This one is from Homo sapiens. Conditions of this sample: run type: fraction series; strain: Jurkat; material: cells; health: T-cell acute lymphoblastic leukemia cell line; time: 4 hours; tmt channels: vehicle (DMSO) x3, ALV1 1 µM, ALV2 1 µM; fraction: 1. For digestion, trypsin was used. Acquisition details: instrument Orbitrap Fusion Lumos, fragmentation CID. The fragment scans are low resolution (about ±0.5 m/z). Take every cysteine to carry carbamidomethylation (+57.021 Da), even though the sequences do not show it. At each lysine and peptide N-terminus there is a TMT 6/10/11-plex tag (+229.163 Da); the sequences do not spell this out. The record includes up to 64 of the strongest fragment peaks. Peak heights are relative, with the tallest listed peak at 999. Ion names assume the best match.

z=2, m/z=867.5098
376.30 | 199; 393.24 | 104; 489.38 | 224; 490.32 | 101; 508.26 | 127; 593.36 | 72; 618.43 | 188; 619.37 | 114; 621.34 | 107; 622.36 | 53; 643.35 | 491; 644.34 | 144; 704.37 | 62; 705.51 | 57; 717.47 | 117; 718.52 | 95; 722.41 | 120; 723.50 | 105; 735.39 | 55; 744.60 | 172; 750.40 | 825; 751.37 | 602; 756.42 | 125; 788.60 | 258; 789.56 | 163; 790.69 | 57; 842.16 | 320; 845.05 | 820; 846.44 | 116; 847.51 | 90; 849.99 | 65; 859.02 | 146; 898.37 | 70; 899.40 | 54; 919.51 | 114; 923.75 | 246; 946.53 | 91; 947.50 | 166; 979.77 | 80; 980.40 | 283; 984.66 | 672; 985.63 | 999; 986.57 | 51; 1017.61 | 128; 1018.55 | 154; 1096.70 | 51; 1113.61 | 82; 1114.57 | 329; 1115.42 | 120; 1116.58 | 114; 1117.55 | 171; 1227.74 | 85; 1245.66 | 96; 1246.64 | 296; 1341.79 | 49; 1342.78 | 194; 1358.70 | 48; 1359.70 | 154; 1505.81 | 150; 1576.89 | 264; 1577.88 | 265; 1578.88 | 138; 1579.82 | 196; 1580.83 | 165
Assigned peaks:
376.30 → y1+
489.38 → y2+
618.43 → y3+
717.47 → y4+
788.60 → y5+
984.66 → y7+
1113.61 → y8+
1341.79 → y10+
393.24 → b1+
508.26 → b2+
621.34 → b3+
750.40 → b4+
847.51 → b5+
946.53 → b6+
1017.61 → b7+
1245.66 → b9+
1358.70 → b10+
1096.70 → y8-NH3+
1227.74 → b9-H2O+
593.36 → a3+
722.41 → a4+
622.36 → b3+ isotope
789.56 → y5+ isotope
Peptide matches:
1. YS(fo)LEPVAVELK: probable, 90%
Chemical formula: C75[13C]8H134N14[15N]2O23
Error: +1.9 ppm
Explained intensity: 32%
Organism: Homo sapiens
Neutral mass: 1733.005 Da
Residues the ladder does not order: none